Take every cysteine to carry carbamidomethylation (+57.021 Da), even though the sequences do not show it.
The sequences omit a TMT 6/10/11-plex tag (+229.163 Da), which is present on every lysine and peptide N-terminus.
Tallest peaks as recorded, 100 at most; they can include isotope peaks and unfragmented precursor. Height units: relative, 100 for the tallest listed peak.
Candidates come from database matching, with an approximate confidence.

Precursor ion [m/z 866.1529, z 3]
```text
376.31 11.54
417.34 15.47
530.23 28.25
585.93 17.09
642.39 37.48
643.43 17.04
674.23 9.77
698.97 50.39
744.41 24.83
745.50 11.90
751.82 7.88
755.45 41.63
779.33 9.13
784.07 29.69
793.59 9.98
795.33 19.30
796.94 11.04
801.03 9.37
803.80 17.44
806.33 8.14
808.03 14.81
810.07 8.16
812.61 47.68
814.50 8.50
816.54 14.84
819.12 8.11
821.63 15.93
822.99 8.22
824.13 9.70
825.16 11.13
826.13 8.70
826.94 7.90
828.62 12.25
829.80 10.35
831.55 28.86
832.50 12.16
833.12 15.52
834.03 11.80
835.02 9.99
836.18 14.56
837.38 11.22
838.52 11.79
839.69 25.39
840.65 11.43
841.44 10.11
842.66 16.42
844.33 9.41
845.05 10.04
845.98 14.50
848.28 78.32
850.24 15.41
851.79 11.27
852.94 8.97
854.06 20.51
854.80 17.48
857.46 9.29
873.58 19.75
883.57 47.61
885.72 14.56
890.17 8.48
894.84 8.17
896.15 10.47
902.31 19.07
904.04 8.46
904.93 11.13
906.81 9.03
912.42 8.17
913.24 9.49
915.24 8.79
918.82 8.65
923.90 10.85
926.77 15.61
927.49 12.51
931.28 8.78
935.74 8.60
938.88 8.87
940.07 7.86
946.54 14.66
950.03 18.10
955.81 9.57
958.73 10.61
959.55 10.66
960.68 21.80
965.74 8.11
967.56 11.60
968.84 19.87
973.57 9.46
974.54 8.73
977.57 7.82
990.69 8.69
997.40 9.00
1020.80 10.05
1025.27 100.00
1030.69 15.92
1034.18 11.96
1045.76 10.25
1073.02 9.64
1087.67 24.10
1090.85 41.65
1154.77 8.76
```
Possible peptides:
#1 NAQMAQSPILLLGGAASTLLQNR: 0.99
Modified residues: only the fixed ones | Matched intensity: 45% | Backbone bonds with an ion: 15 of 22 | Source protein: 2-hydroxyacyl-CoA lyase 2 (ILVBL, A1L0T0) | Precursor neutral mass: 2595.437 Da | Residues whose order the peaks leave open: N1-A5, P8-L10, N22-R23
Peaks accounted for:
1025.27 → b19-18^2
848.28 → b15^2
698.97 → b11^2
812.61 → b14^2
883.57 → b16^2
1090.85 → b20^2
755.45 → b12^2
642.39 → b10^2
784.07 → b13^2
831.55 → y7
530.23 → y4
744.41 → y6
1087.67 → y11
960.68 → b7
873.58 → b6
1030.69 → y10
926.77 → y18^2
417.34 → y3
832.50 → y7+i
1034.18 → b19^2
973.57 → y9
1154.77 → b21^2
819.12 → y16^2
977.57 → b18^2

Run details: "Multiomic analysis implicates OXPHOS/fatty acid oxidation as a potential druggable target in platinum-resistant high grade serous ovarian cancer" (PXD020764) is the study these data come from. Species sampled: Homo sapiens. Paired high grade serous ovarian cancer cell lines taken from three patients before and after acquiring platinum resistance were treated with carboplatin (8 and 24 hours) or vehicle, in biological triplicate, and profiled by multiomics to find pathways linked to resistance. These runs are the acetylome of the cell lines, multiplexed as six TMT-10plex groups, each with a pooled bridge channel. Enzymatic digestion was performed using trypsin. Recorded with CID fragmentation (instrument: Orbitrap Fusion). Fragment m/z values are accurate only to about 0.5.